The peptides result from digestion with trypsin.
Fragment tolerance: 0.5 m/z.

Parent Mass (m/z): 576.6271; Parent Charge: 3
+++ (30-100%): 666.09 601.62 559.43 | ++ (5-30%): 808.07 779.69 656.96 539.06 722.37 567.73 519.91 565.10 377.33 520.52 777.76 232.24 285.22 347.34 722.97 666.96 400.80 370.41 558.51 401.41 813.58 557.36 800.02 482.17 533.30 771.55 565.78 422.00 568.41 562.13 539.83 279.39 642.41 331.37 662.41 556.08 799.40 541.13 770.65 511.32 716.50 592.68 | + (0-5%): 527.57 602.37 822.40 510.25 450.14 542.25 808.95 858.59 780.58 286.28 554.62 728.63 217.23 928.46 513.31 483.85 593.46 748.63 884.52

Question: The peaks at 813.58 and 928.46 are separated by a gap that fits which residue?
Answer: Measured gap 114.88 versus residue mass 115.03: a match to aspartate (D).

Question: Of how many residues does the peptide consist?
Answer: It contains 15 residues.

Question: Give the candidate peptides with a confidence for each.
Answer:
  LGNIENTADKDRPER [very strong, 99%]

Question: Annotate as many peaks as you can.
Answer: b3 (285.22) | y6++ (400.80) | y3 or y10+++ (401.41) | y14+++ (539.06) | y4 (557.36) | y10++ (601.62) | y11-H2O++ (656.96) | y11++ (666.09) | y12++ (722.37) | b14++ (777.76) | y13++ (779.69) | y14++ (808.07) | b8 (813.58) | b9 (928.46)

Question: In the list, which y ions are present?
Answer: y4, y6, y10, y11, y12, y13 and y14.

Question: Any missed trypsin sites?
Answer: 1, on the C-terminal side of K10.

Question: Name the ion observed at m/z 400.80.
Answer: At m/z 400.80 the ion is y6++, which denotes the last 6 residues (KDRPER), charge 2+.